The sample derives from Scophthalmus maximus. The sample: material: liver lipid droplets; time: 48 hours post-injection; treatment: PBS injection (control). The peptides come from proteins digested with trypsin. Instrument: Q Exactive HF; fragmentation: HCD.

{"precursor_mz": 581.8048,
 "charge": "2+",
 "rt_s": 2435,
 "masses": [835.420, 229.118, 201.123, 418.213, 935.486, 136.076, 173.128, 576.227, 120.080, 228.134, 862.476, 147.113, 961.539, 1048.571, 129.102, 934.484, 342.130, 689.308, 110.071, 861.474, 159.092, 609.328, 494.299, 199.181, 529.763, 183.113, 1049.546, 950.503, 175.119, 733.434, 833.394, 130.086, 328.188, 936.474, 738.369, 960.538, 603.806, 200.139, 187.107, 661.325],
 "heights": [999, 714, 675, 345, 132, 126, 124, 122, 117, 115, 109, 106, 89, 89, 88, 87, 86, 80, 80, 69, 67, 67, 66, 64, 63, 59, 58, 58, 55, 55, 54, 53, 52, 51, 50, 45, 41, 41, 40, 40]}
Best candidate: DLVPEDYALK (prob. 99%)
Formula: C53H83N11O18; Calculated monoisotopic mass: 1161.5918 Da; Precursor mass error: +2.8 ppm; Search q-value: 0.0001; Observed mass: 1161.595 Da
Peak annotations:
129.102	y1-H2O
130.086	y1-NH3
136.076	imm. Y
147.113	y1
201.123	a2
229.118	b2
328.188	b3
342.130	internal PED
418.213	y7++
494.299	y4
576.227	internal PEDYA
609.328	y5
738.369	y6
835.420	y7
934.484	y8